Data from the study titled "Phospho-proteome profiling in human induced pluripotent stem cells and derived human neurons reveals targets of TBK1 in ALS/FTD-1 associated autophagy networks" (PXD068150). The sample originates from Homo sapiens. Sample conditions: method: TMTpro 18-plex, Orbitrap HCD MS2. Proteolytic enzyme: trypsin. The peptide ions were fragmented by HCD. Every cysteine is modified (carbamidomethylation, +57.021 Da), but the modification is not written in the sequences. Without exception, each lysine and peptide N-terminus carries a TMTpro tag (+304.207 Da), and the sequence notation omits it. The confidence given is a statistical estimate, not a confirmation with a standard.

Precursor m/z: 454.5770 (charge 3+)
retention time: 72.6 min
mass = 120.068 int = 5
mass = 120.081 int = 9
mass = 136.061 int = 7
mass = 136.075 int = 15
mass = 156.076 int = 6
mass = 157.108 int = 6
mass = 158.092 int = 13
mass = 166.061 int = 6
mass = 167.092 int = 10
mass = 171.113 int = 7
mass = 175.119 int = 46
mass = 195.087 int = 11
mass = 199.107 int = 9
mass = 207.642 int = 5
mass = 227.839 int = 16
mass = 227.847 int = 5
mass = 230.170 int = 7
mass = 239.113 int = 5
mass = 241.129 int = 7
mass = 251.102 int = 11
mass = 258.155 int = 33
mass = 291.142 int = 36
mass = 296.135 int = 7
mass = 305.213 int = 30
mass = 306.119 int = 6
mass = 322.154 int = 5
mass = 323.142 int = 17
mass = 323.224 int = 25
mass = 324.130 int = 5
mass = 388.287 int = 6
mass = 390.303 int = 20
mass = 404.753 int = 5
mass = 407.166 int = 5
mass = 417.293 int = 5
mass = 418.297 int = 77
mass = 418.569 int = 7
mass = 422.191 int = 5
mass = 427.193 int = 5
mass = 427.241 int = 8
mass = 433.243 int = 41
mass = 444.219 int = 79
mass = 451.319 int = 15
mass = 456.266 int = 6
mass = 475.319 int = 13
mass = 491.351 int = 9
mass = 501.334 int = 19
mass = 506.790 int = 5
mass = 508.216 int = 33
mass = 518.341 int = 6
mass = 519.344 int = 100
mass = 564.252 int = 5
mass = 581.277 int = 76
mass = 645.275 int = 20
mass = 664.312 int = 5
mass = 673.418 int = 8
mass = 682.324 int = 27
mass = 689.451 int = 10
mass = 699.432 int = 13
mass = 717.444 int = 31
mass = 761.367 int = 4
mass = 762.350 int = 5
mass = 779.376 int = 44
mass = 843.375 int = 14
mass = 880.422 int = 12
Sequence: LTPTHGEM(+15.99)R
Probability: 99%
Competing matches: none in contention
Modifications: oxidation on M8
Elemental formula: C51[13C]7H97N15[15N]2O18S
Explained intensity: 76%
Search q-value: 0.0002
Species: Homo sapiens
Stretches of unproven order: P3-T4
Identified fragments:
175.119 → y1
322.154 → y2
508.216 → y4
645.275 → y5
323.142 → y5++
843.375 → y7
422.191 → y7++
418.297 → b1
519.344 → b2
717.444 → b4
456.266 → b6++
157.108 → y1-H2O
158.092 → y1-NH3
258.155 → y2-CH4SO
444.219 → y4-CH4SO
581.277 → y5-CH4SO
291.142 → y5-CH4SO++
682.324 → y6-CH4SO
779.376 → y7-CH4SO
880.422 → y8-CH4SO
501.334 → b2-H2O
699.432 → b4-H2O
390.303 → a1
491.351 → a2
689.451 → a4
433.243 → precursor-CH4SO+++
296.135 → internal THG
306.119 → internal HGE-H2O
324.130 → internal HGE
305.213 → intact tag